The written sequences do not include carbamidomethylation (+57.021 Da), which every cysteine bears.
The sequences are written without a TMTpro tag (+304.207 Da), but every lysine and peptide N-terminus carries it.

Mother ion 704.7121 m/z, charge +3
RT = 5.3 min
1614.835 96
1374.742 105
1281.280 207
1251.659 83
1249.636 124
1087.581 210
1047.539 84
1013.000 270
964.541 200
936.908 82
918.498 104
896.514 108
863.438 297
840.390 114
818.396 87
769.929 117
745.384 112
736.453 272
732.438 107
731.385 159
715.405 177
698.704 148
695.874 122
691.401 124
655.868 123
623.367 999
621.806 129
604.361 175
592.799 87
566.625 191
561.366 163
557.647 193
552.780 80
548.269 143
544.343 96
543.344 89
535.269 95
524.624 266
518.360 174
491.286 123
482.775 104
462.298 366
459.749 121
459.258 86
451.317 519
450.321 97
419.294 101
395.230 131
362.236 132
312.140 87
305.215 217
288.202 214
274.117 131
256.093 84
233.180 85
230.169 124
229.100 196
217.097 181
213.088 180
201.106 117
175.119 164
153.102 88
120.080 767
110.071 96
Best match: R(+0.98)VGNGEETPMIGDK - good, 90%
Formula: C77[13C]14H152N20[15N]4O30S; Monoisotopic mass: 2111.1178 Da; Precursor error: -1.6 ppm; Share of listed intensity explained: 36%; Bonds covered: 10 of 13; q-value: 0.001; Precursor neutral mass: 2111.114 Da
Assignments: 305.215 is intact tag; 395.230 is b5²⁺; 451.317 is y1; 459.749 is b6²⁺; 462.298 is b1; 482.775 is y6²⁺; 544.343 is b2-NH3; 561.366 is b2; 623.367 is y3; 698.704 is precursor-H2O³⁺; 715.405 is b4-NH3; 732.438 is b4; 736.453 is y4; 745.384 is b11²⁺; 918.498 is b6; 964.541 is y6; 1047.539 is b7

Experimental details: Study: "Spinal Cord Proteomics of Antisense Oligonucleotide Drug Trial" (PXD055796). This sample is of Homo sapiens origin. Sample details: run type: fraction series; material: spinal cord tissue; extract: high-pH reversed-phase peptide fraction; fraction: 60. Digestion enzyme: trypsin. MS instrument: Orbitrap Astral | fragmentation: HCD.